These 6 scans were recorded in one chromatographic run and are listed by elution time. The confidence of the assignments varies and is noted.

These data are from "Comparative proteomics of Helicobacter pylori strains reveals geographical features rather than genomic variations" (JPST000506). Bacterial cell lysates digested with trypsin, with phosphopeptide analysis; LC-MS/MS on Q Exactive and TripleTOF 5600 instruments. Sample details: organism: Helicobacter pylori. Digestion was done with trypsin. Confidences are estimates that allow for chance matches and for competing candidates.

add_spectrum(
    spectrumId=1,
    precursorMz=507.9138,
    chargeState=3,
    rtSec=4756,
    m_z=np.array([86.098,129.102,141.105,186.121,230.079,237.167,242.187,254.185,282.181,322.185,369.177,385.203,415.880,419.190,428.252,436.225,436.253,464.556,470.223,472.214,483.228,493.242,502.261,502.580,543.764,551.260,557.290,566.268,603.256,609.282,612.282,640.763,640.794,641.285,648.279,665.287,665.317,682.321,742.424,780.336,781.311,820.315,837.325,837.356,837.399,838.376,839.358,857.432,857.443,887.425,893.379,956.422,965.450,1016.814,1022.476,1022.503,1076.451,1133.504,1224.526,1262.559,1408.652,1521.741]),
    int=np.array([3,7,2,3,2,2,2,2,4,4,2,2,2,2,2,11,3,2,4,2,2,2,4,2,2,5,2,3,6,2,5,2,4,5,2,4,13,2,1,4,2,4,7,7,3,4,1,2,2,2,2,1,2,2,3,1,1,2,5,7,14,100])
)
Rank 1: (cam)-LKEEKGDNDNFR (0.50); LKE(cam)EKGDNDNFR (0.15); LK(cam)EEKGDNDNFR (0.05)
Too few site-determining ions to place the modification firmly.
Assigned peaks for the leading candidate: 86.098 [immonium L/I] | 141.105 [b2-H2O²⁺] | 282.181 [b2-NH3] | 322.185 [y2] | 428.252 [b3] | 436.225 [y3] | 483.228 [y8²⁺] | 543.764 [b9²⁺] | 551.260 [y4] | 557.290 [b4] | 603.256 [y10-H2O²⁺] | 612.282 [y10²⁺] | 648.279 [y5-NH3] | 665.317 [b11-H2O²⁺] | 742.424 [b6] | 780.336 [y6] | 820.315 [y7-NH3] | 837.356 [y7] | 857.432 [b7] | 965.450 [y8] | 1521.741 [parent]

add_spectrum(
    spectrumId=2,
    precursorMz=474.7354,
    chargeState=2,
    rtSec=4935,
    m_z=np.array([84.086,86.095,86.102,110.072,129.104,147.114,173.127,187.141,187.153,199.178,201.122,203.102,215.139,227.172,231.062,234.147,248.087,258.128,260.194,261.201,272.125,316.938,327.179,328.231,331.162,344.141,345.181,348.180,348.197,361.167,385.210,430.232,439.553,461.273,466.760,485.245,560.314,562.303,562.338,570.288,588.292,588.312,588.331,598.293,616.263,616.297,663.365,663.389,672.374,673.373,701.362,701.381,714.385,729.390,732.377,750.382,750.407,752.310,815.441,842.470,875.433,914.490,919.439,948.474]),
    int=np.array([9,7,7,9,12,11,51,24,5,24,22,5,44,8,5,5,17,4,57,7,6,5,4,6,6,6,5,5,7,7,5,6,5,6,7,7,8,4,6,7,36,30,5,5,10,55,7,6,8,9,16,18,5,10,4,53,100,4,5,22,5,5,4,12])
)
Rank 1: KSESGVIND (0.55)
Assigned peaks: 86.095 [immonium L/I] | 231.062 [y2-NH3] | 248.087 [y2] | 344.141 [y3-NH3] | 345.181 [b3] | 361.167 [y3] | 570.288 [b6-H2O] | 588.292 [b6] | 701.381 [b7] | 815.441 [b8]

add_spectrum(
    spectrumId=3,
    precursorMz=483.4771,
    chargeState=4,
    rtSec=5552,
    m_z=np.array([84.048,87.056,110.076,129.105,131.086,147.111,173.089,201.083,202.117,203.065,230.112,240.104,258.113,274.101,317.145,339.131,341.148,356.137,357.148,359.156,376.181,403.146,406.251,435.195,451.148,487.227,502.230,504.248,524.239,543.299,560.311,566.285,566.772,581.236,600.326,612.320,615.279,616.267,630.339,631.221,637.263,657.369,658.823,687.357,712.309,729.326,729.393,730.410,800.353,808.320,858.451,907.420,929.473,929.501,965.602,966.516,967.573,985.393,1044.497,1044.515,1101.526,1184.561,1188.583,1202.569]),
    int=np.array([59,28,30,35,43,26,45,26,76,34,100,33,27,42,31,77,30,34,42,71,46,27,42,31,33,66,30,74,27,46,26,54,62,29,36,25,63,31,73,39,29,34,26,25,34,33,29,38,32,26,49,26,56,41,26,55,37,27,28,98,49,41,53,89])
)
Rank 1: (cam)-TAEQQNASDAEVSHMKK (0.55); TAE(cam)QQNASDAEVSHMKK (0.20)
Too few site-determining ions to place the modification firmly.
Assigned peaks for the leading candidate: 87.056 [immonium N] | 147.111 [y1] | 202.117 [a2] | 230.112 [b2] | 274.101 [internal ASD] | 341.148 [b3-H2O] | 356.137 [internal SHM] | 359.156 [b3] | 403.146 [internal SDAE] | 406.251 [y3] | 543.299 [y4] | 566.285 [y10²⁺] | 612.320 [y5-H2O] | 615.279 [b5] | 630.339 [y5] | 658.823 [y12²⁺] | 729.326 [b6] | 729.393 [y6] | 800.353 [b7] | 858.451 [y7] | 929.501 [y8] | 985.393 [b9-NH3] | 1044.515 [y9] | 1184.561 [y11-H2O] | 1202.569 [y11]

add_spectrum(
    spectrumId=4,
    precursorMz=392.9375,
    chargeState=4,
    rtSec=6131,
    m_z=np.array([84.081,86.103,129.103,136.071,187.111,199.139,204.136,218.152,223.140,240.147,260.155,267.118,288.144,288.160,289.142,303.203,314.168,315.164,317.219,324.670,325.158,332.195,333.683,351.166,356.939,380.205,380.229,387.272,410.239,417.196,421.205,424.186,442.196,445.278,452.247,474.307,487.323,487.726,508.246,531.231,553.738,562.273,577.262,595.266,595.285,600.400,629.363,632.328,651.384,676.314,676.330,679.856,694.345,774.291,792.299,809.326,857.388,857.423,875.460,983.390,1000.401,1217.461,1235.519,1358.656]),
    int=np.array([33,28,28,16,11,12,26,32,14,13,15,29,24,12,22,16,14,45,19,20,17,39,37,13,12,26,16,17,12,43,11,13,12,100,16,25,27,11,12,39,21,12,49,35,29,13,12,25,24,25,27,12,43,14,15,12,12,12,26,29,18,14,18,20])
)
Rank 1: RMENYN(deam)KADEVAK (0.95)
Molecular formula: C65H105N19O24S
Mass error: -5.8 ppm
Assigned peaks: 84.081 [immonium K-NH3] | 129.103 [y1-H2O] | 218.152 [y2] | 260.155 [a2] | 288.144 [b2] | 317.219 [y3] | 417.196 [b3] | 531.231 [b4] | 553.738 [b9-NH3²⁺] | 632.328 [y6] | 676.314 [b11²⁺] | 792.299 [b6-NH3] | 809.326 [b6] | 857.423 [y8-H2O] | 875.460 [y8] | 1235.519 [b10-NH3]

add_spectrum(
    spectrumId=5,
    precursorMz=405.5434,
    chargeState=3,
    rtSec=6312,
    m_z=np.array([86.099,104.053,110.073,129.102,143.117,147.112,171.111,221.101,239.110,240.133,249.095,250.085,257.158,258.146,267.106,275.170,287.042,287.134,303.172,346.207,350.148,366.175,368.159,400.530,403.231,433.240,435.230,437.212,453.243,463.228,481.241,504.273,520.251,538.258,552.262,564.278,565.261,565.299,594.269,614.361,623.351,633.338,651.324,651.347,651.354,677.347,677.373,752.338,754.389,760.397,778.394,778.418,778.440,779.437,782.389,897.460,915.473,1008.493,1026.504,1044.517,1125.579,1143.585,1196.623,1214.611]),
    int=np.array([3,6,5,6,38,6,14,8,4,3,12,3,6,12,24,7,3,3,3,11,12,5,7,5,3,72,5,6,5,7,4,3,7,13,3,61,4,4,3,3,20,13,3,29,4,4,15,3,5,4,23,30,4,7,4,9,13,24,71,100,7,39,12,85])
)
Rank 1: AVEHTLMSAQK (0.75)
Assigned peaks: 86.099 [immonium L/I] | 104.053 [immonium M] | 110.073 [immonium H] | 129.102 [y1-H2O] | 143.117 [a2] | 147.112 [y1] | 171.111 [b2] | 257.158 [y2-H2O] | 258.146 [y2-NH3] | 267.106 [internal EH] | 275.170 [y2] | 287.134 [internal SAQ] | 346.207 [y3] | 350.148 [internal EHT-H2O] | 366.175 [internal VEH] | 368.159 [internal EHT] | 433.240 [y4] | 437.212 [b4] | 481.241 [internal EHTL] | 520.251 [b5-H2O] | 538.258 [b5] | 564.278 [y5] | 623.351 [a6] | 633.338 [b6-H2O] | 651.347 [b6] | 677.373 [y6] | 754.389 [a7] | 760.397 [y7-H2O] | 778.418 [y7] | 782.389 [b7] | 897.460 [y8-H2O] | 915.473 [y8] | 1026.504 [y9-H2O] | 1044.517 [y9] | 1125.579 [y10-H2O] | 1143.585 [y10] | 1214.611 [parent]

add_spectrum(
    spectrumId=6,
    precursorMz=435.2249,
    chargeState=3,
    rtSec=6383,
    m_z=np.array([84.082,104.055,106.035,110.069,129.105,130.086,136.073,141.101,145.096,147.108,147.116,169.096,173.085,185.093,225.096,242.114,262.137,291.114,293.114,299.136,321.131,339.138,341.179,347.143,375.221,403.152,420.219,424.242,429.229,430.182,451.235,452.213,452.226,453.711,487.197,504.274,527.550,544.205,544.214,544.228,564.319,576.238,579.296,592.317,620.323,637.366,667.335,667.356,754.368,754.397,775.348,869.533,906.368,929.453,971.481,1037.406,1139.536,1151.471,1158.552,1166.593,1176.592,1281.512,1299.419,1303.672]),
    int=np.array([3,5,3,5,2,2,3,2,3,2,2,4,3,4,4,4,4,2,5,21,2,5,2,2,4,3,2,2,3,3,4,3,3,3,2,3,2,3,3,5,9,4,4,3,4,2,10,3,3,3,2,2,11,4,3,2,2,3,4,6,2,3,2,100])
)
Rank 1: HSNIK(cam)YELDK (0.70)
Assigned peaks: 110.069 [immonium H] | 130.086 [y1-NH3] | 136.073 [immonium Y] | 225.096 [b2] | 262.137 [y2] | 321.131 [b3-H2O] | 339.138 [b3] | 375.221 [y3] | 429.229 [parent-H2O³⁺] | 452.226 [b4] | 504.274 [y4] | 620.323 [b5-NH3] | 667.335 [y5] | 929.453 [b7] | 1139.536 [b9-H2O] | 1166.593 [y9]